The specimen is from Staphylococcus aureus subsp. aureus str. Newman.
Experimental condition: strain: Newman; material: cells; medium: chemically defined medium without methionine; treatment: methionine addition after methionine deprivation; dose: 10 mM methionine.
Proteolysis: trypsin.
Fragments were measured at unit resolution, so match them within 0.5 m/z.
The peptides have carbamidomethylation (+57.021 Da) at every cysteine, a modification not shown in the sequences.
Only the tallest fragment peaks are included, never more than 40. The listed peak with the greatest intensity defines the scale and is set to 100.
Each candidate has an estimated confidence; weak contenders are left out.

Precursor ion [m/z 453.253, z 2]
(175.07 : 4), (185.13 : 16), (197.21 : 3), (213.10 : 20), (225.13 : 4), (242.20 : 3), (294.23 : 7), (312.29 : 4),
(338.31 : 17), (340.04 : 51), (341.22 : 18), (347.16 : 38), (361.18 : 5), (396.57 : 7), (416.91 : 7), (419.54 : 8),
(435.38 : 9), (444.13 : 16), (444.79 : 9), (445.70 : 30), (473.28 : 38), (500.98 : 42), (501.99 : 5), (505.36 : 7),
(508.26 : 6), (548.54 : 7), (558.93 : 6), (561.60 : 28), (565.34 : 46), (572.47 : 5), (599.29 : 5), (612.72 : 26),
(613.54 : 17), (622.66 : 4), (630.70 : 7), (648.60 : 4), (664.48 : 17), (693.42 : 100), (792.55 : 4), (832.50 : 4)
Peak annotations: 175.07 = y1; 185.13 = a2; 213.10 = b2; 347.16 = y5++; 361.18 = y2; 444.13 = p-H2O++; 508.26 = y3; 565.34 = y4; 693.42 = y5; 792.55 = y6
Peptide: LVQGFWR (confidence 0.99)
Elemental formula: C44H64N12O9; Monoisotopic mass: 904.4919 Da; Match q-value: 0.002; Protein: Oxidoreductase (NWMN_0657, A0A0H3K7H1); Residues: 15-21; Protein's organism: Staphylococcus aureus; Residues the ladder does not order: none